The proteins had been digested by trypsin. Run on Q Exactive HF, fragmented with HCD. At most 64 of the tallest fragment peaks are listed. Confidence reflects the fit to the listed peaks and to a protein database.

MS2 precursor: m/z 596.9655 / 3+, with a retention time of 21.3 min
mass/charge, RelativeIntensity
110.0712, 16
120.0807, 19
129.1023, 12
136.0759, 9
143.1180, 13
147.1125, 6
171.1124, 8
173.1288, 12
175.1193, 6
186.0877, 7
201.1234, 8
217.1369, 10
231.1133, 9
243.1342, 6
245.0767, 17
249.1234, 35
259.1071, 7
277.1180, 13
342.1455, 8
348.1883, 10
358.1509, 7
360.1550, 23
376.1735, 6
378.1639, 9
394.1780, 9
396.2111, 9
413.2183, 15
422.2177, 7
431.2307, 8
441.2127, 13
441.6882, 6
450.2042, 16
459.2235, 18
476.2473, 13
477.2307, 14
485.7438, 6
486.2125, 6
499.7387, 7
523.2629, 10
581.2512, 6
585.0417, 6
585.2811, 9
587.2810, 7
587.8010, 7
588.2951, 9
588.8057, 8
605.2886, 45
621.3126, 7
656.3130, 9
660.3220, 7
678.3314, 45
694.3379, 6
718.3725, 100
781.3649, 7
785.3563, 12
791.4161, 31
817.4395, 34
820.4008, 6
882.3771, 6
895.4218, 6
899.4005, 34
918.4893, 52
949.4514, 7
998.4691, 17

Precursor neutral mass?
1787.875 Da, where the mass equals 3 times (m/z − 1.00728).

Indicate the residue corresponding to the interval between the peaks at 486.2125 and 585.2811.
They sit 99.0686 apart, and that matches valine (V) (residue mass 99.0684).

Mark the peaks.
mz,ion
110.0712,H immonium
136.0759,Y immonium
358.1509,b3
376.1735,y3-H2O
396.2111,y7++
422.2177,internal GHQV
441.6882,b8-NH3++
450.2042,b8++
486.2125,b4
499.7387,b9++
585.2811,b5
621.3126,y5
656.3130,b6
660.3220,y6-H2O
678.3314,y6
785.3563,b7
791.4161,y7
882.3771,b8-NH3
899.4005,b8
998.4691,b9

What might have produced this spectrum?
#1 YGHQVAENVLGNIHTH (firm, 99%)